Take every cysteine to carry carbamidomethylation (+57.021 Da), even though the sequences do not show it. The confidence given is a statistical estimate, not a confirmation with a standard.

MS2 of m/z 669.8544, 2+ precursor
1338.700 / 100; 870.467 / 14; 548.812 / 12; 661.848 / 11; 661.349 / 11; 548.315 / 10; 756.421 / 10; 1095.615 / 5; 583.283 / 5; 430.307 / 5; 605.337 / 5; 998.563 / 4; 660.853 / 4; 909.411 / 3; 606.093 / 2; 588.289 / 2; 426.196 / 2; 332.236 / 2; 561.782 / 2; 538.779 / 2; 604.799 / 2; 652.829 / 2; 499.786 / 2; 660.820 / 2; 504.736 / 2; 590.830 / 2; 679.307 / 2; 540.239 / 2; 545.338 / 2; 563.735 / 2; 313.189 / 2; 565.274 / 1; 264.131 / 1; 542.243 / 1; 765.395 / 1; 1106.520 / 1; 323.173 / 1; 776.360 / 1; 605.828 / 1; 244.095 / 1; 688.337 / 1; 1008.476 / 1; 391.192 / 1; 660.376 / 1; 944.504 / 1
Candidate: ENPKNPNDVLAK, 99%
Elemental formula: C57H95N17O20
Precursor mass error: +0.2 ppm
Intensity explained: 86%
Cleavages seen: 8 of 11
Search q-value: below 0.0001
From protein: Uncharacterized protein (SAMN05444388_10695, A0A1M5PWX6)
Protein positions: 59-70
Protein's organism: Flavobacterium johnsoniae
Stretches of unproven order: P6-N7, L10-K12
Peak annotations: {"b2": 244.095, "int. PNDV": 426.196, "y4": 430.307, "y9(2+)": 499.786, "b9(2+)": 504.736, "y5": 545.338, "y10(2+)": 548.315, "y10(2+) M+1": 548.812, "b5-H2O": 565.274, "b5": 583.283, "b11-NH3(2+)": 588.289, "y11(2+)": 605.337, "p-H2O(2+)": 660.853, "p-NH3(2+)": 661.349, "p-NH3(2+) M+1": 661.848, "y7": 756.421, "b7-H2O": 776.360, "y8": 870.467, "b8": 909.411, "y9": 998.563, "b9": 1008.476, "y10": 1095.615, "p": 1338.700}

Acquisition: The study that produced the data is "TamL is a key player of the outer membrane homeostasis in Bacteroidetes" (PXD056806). Source species: Flavobacterium johnsoniae. Experimental condition: medium: CYE medium. Proteolysis was carried out with trypsin. The instrument was timsTOF Pro.